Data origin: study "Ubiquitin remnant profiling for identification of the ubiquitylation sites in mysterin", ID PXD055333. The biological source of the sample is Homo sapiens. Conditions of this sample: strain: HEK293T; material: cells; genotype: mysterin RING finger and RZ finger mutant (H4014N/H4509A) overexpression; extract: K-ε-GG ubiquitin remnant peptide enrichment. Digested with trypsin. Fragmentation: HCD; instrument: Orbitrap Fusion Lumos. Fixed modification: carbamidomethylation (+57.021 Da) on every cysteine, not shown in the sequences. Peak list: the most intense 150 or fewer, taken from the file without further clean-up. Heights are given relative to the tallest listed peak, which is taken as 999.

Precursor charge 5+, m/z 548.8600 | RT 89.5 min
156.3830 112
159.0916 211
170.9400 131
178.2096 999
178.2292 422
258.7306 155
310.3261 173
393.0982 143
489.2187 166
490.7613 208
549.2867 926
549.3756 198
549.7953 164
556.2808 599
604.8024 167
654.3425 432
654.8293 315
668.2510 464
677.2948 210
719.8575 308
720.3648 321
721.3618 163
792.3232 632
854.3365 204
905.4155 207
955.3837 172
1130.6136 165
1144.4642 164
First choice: HKPFVSHFMPVMFSLTWDM(ox)ACR
Chance of being right: 0.90
Modified residues: oxidation on M19 | Monoisotopic mass: 2739.2582 Da | Intensity explained: 36% | Backbone bonds with an ion: 8 of 21 | From protein: Elongation factor Tu, mitochondrial (TUFM, P49411) | Protein positions: 370-391 | Organism: Homo sapiens | Neutral mass: 2739.264 Da | Order taken from the database: H1-F8, F13-L15, D18-R22
Annotation: 556.2808 b9++; 668.2510 y5+; 654.3425 b11++; 720.3648 b12++ iso1; 719.8575 b12++; 159.0916 W immonium; 490.7613 b8++; 854.3365 y6+; 955.3837 y7+; 604.8024 b10++